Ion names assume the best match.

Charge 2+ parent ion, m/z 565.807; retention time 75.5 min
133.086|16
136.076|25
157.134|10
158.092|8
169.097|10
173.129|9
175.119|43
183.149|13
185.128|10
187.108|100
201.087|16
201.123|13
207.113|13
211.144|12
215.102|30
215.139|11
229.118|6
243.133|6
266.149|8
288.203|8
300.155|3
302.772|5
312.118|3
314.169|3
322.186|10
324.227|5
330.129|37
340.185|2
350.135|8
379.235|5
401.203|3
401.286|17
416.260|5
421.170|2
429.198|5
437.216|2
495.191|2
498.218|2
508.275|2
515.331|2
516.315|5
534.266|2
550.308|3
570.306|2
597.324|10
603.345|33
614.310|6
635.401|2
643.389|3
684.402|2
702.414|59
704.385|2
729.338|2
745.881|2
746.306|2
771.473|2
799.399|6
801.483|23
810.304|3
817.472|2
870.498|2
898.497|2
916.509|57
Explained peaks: 175.119 is y1 +R, 288.203 is y2 +L, 401.286 is y3 +L, 516.315 is y4 +D, 603.345 is y5 +S, 702.414 is y6 +V, 801.483 is y7 +V, 916.509 is y8 +D, 215.102 is b2 +DV, 330.129 is b3 +D, 429.198 is b4 +V, 158.092 is y1-NH3, 684.402 is y6-H2O, 898.497 is y8-H2O, 312.118 is b3-H2O, 187.108 is a2, 401.203 is a4, 201.123 is internal DL-CO, 229.118 is internal DL, 314.169 is internal VDV
Interpretation: DVDVVSDLLR
Match confidence: secure, 99%
Modified residues: none
Molecular formula: C48H83N13O18
Calculated mass: 1129.5979 Da
Bonds covered: 8 of 9
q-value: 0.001

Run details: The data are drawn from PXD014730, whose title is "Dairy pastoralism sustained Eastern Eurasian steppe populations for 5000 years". The sample: organism: Homo sapiens (ancient); material: dental calculus; extract: demineralized, SP3 protein extraction. Proteins were subjected to digestion with trypsin. Tandem mass spectra were obtained on Q Exactive.